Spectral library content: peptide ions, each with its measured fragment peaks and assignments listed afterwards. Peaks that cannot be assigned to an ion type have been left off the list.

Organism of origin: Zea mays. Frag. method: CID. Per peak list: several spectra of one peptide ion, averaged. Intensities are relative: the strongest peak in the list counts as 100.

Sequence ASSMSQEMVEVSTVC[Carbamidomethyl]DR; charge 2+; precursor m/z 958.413
450.171|26 = y3
549.235|26 = y4
592.230|40 = b6
650.288|29 = y5
721.271|30 = b7
737.314|100 = y6
836.380|37 = y7
852.310|23 = b8
951.381|33 = b9
965.420|69 = y8
1064.492|42 = y9
Chance of being right: 99%

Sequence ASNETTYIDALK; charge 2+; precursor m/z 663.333
260.193|11 = y2
331.231|7 = y3
374.158|7 = a4
384.146|7 = b4-H2O
402.154|8 = b4
429.231|4 = y4-NH3
446.253|13 = y4
463.212|5 = YIDA internal
486.170|4 = b5-NH3
495.208|4 = ETTY internal
559.337|24 = y5
586.234|9 = b6-H2O
618.797|7 = y11-H2O++
654.322|18 = p-H2O++
654.815|9 = p-NH3++
722.398|56 = y6
823.444|100 = y7
924.490|82 = y8
1035.527|17 = y9-H2O
1049.430|6 = b10-NH3
1053.531|28 = y9
1167.578|14 = y10
1254.587|5 = y11
Chance of being right: 99%